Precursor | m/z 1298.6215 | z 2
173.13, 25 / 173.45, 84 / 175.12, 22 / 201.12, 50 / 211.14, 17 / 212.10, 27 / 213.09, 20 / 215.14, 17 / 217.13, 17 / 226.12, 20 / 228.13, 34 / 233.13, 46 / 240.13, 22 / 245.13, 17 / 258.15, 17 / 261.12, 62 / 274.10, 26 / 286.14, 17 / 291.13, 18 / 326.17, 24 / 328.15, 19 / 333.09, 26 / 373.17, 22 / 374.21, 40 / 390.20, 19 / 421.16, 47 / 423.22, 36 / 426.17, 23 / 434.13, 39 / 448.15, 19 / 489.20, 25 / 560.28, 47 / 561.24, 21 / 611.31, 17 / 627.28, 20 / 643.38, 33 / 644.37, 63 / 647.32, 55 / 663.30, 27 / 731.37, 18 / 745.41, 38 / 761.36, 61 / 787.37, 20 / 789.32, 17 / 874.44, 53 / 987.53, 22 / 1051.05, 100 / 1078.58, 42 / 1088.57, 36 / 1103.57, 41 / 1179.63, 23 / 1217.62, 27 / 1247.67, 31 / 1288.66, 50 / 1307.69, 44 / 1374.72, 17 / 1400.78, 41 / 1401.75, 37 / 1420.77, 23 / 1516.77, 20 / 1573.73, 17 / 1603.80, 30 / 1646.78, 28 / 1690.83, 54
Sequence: VTGDC(+57.02)PYLSSDIAETILNSHFEK (confident)
PTMs: carbamidomethylation on C5 | Chemical formula: C113H174N28O40S | Precursor error: +4.7 ppm | Protein match: Cytidylyltransferase (spsF, D5RFG0) | Organism: Fusobacterium nucleatum | Order taken from the database: V1-T2, C5-L8, D11-I12, F21-K23
Fragment annotation:
173.13, 25 "a2" / 173.45, 84 "none" / 175.12, 22 "none" / 201.12, 50 "b2" / 211.14, 17 "none" / 212.10, 27 "none" / 213.09, 20 "none" / 215.14, 17 "none" / 217.13, 17 "none" / 226.12, 20 "none" / 228.13, 34 "none" / 233.13, 46 "none" / 240.13, 22 "b3-18" / 245.13, 17 "none" / 258.15, 17 "b3" / 261.12, 62 "none" / 274.10, 26 "internal-TGD" / 286.14, 17 "none" / 291.13, 18 "none" / 326.17, 24 "none" / 328.15, 19 "none" / 333.09, 26 "internal-GDC(+57.02)" / 373.17, 22 "b4" / 374.21, 40 "internal-PYL" / 390.20, 19 "none" / 421.16, 47 "internal-C(+57.02)PY" / 423.22, 36 "y3" / 426.17, 23 "none" / 434.13, 39 "internal-TGDC(+57.02)" / 448.15, 19 "none" / 489.20, 25 "none" / 560.28, 47 "y4" / 561.24, 21 "none" / 611.31, 17 "none" / 627.28, 20 "none" / 643.38, 33 "none" / 644.37, 63 "none" / 647.32, 55 "y5" / 663.30, 27 "internal-PYLSSD" / 731.37, 18 "none" / 745.41, 38 "none" / 761.36, 61 "y6" / 787.37, 20 "none" / 789.32, 17 "none" / 874.44, 53 "y7" / 987.53, 22 "y8" / 1051.05, 100 "none" / 1078.58, 42 "none" / 1088.57, 36 "y9" / 1103.57, 41 "none" / 1179.63, 23 "none" / 1217.62, 27 "y10" / 1247.67, 31 "none" / 1288.66, 50 "y11" / 1307.69, 44 "none" / 1374.72, 17 "none" / 1400.78, 41 "none" / 1401.75, 37 "none" / 1420.77, 23 "none" / 1516.77, 20 "y13" / 1573.73, 17 "none" / 1603.80, 30 "y14" / 1646.78, 28 "none" / 1690.83, 54 "y15"

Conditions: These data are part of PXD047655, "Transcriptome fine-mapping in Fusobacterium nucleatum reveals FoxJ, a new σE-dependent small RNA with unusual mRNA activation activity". Species sampled: Fusobacterium nucleatum subsp. nucleatum ATCC 23726. Sample details: strain: ATCC 23726; material: cells; genome: NZ_CP028109.1. Proteins were cut into peptides with trypsin. The spectra come from Orbitrap Fusion, and fragmentation was by HCD.